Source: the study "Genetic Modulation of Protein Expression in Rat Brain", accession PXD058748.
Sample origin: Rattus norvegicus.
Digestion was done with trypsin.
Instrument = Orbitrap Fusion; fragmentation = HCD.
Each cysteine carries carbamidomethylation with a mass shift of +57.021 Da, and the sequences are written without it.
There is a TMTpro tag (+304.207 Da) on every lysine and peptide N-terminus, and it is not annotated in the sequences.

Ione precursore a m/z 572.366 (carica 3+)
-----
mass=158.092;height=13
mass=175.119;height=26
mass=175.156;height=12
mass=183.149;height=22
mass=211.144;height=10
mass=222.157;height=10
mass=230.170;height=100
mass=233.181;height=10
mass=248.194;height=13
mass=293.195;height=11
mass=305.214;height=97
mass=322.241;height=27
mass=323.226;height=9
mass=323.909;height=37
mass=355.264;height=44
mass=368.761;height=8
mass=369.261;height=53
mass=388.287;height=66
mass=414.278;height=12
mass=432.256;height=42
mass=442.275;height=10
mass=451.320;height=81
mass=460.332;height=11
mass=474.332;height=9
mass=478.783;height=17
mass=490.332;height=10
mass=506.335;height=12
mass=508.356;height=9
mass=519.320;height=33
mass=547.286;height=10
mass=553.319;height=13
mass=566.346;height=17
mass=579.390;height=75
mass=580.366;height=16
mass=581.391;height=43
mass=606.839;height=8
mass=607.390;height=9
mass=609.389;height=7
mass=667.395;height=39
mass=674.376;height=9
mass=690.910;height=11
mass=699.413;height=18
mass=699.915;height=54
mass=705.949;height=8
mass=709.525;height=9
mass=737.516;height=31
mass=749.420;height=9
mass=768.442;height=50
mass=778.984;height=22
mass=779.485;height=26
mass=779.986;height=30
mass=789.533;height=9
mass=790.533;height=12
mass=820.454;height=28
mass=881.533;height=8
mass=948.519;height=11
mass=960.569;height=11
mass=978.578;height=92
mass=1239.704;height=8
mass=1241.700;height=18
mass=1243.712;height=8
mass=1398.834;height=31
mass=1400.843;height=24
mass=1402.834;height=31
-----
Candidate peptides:
1. KPITSEK: 90%
2. KPLTSEK: 10%
Modifications: only the fixed ones | Calculated monoisotopic mass: 1714.0811 Da | Intensity explained: 31% | Bond coverage: 6 of 6 | Order not shown by the fragments: none
Peaks accounted for, taking the likeliest candidate: intact tag at 305.214, b1++ at 369.261, y1 at 451.320, b3++ at 474.332, y2 at 580.366, y3 at 667.395, a1 at 709.525, b1 at 737.516, y4 at 768.442, y5 at 881.533, y6-H2O at 960.569, y6 at 978.578